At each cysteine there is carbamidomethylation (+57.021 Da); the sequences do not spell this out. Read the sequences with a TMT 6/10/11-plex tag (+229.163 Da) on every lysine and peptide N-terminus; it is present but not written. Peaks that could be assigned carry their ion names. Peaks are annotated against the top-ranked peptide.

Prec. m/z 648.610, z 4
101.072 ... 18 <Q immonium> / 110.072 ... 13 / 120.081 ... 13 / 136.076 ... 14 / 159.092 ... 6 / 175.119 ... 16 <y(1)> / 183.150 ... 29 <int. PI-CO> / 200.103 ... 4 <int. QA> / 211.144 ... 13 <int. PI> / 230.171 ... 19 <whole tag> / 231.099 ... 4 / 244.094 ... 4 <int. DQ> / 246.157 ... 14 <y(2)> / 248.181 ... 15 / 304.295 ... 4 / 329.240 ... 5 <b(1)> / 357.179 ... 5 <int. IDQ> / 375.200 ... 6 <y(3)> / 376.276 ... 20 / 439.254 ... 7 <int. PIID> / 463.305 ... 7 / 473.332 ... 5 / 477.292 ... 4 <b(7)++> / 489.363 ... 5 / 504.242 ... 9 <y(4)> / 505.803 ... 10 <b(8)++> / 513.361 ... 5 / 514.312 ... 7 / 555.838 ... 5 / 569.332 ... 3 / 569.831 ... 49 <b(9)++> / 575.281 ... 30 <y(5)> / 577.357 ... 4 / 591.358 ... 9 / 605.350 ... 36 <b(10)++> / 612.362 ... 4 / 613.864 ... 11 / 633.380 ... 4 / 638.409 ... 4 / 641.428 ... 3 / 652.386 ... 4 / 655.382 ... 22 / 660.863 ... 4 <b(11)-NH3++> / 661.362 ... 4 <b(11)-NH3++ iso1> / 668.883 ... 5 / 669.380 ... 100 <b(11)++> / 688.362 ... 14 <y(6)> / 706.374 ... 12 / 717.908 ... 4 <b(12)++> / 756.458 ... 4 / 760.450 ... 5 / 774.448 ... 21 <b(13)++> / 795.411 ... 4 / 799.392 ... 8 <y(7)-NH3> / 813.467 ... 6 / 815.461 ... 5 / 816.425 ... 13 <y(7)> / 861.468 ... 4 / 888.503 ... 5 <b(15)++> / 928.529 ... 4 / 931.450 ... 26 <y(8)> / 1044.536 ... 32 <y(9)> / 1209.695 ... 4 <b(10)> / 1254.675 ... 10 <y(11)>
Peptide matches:
#1 VGRPSNIGQAQPIIDQLAEEAR, confident, 99%
Explained intensity: 69%
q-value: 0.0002
Protein: Poly(U)-binding-splicing factor PUF60 (Puf60, Q9WV25)
Protein positions: 207-228
Species: Rattus norvegicus
Neutral mass: 2590.411 Da
Order taken from the database: G2-I7

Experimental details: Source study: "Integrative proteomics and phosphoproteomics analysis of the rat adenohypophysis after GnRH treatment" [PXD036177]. This one is from Rattus norvegicus. Experimental condition: material: adenohypophysis; multiplexed conditions: negative control and GnRH (gonadorelin) treated. The proteins were cleaved with trypsin. Run on Q Exactive HF, fragmented with HCD.